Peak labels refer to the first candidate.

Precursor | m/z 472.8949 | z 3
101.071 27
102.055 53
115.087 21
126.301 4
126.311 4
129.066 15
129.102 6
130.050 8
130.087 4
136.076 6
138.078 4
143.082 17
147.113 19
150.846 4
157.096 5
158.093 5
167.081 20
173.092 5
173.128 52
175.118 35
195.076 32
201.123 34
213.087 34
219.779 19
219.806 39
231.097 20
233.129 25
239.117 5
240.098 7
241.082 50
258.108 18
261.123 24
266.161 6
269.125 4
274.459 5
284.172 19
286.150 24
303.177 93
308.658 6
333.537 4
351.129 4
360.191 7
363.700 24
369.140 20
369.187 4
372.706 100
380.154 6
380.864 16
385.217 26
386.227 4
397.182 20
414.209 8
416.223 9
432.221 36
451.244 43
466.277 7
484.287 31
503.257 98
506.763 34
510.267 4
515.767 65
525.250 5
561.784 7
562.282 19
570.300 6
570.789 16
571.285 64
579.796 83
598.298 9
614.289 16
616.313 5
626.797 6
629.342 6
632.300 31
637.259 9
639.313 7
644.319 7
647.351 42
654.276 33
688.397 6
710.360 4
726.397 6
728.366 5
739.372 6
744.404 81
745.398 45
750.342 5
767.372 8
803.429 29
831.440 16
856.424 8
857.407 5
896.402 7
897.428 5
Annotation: {"175.118": "y1 +R", "303.177": "y2 +Q", "432.221": "y3 +E", "503.257": "y4 +A", "632.300": "y5 +E", "451.244": "y7 2+ +RL", "515.767": "y8 2+ +E", "579.796": "y9 2+ +Q", "644.319": "y10 2+ +E", "158.093": "y1-NH3", "286.150": "y2-NH3", "414.209": "y3-H2O", "614.289": "y5-H2O", "506.763": "y8-H2O 2+", "570.789": "y9-H2O 2+", "571.285": "y9-NH3 2+", "241.082": "b2-H2O", "369.140": "b3-H2O", "767.372": "b6-H2O", "102.055": "a1", "231.097": "a2", "240.098": "int EQ-H2O", "258.108": "int EQ", "101.071": "imm(Q)"}
Possible sequences:
1. EEQERLEAEQR (confident)
Modified residues: none | Elemental formula: C56H93N19O24 | Calculated mass: 1415.6641 Da | Share of listed intensity explained: 44% | Bond coverage: 9 of 10 | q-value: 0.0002 | From protein: Stretchin-Mlck, isoform R (Strn-Mlck, A1ZA73) | Residues: 320-330 | Protein's organism: Drosophila melanogaster
Probably co-isolated: ISPYVTHK (2+, m/z 472.76): y1 147.113, b2 201.123, y2 284.172, y3 385.217, y4 484.287, y5 647.351, y6 744.404, y7 831.440

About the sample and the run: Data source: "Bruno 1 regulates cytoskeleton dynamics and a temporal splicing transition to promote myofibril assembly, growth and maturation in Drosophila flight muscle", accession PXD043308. Sample: Drosophila melanogaster. Sample conditions: material: flight muscle. Proteolysis was carried out with trypsin. Run on Q Exactive HF, fragmented with HCD.